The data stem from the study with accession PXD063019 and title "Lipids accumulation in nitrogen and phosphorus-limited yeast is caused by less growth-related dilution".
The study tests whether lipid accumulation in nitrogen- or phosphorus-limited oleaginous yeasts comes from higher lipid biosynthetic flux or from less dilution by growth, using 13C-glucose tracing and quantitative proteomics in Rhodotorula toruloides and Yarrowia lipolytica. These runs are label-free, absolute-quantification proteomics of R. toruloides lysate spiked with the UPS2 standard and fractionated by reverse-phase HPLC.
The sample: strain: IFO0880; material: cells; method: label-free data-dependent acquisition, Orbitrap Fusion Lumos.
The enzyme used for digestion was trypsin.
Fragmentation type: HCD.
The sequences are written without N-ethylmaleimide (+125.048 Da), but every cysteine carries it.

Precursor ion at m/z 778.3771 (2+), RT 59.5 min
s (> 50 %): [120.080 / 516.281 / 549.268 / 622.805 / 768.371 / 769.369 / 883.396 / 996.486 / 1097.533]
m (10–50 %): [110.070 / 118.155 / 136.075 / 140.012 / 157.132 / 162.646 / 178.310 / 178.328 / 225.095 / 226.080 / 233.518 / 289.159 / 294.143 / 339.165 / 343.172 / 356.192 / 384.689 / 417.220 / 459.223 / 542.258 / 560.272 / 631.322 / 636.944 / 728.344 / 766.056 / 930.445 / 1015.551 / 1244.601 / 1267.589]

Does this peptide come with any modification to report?
Yes. Mods: cyclisation to pyroglutamate on the N-terminus.

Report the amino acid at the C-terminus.
That is arginine (R).

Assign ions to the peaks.
110.070 imm(H) | 120.080 imm(F) | 289.159 y2+ | 294.143 b3-H2O+ | 384.689 y6++ | 417.220 y3+ | 459.223 b4+ | 516.281 y4+ | 542.258 b5-H2O+ | 549.268 y9++ | 560.272 b5+ | 622.805 y10++ | 631.322 y5+ | 768.371 y6+ | 769.369 precursor-H2O++ | 883.396 y7+ | 996.486 y8+ | 1097.533 y9+ | 1244.601 y10+ | 1267.589 b11+

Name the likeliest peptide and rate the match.
(pyro)-QTVFTLDHDVQNR
Probability correct: 99%
Other possibilities: none in contention

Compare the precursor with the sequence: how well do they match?
Theory gives m/z 778.3786; the error is then -1.9 ppm.

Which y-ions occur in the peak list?
y2, y3, y4, y5, y6, y7, y8, y9 and y10.

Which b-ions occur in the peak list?
b4, b5 and b11.

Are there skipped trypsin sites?
Zero missed sites.